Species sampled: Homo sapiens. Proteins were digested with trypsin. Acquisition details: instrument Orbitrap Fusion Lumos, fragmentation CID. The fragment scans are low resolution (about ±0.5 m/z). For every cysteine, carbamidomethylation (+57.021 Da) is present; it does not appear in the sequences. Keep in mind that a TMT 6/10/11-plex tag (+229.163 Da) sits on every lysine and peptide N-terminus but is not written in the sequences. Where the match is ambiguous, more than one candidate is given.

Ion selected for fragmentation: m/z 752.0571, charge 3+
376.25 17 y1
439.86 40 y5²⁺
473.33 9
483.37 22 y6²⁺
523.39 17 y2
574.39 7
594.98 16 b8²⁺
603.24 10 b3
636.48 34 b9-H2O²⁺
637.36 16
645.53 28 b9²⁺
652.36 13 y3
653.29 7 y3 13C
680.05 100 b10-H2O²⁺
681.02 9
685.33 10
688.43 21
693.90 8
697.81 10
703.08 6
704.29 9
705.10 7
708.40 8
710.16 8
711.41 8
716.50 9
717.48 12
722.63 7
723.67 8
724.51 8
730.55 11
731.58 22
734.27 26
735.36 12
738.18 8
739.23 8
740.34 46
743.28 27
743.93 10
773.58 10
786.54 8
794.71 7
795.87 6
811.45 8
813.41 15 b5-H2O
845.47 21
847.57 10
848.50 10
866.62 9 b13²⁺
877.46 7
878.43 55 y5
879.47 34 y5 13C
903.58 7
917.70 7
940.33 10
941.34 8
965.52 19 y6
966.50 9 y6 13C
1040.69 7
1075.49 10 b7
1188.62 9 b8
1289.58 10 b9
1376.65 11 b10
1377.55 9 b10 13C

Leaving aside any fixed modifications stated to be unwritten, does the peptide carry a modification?
No.

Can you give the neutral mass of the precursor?
By the relation M = (m/z − 1.00728) × 3, M is 2253.149 Da.

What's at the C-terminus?
Lysine, K.

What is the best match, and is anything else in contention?
* MLEDLEDLTSPEEFK (0.99)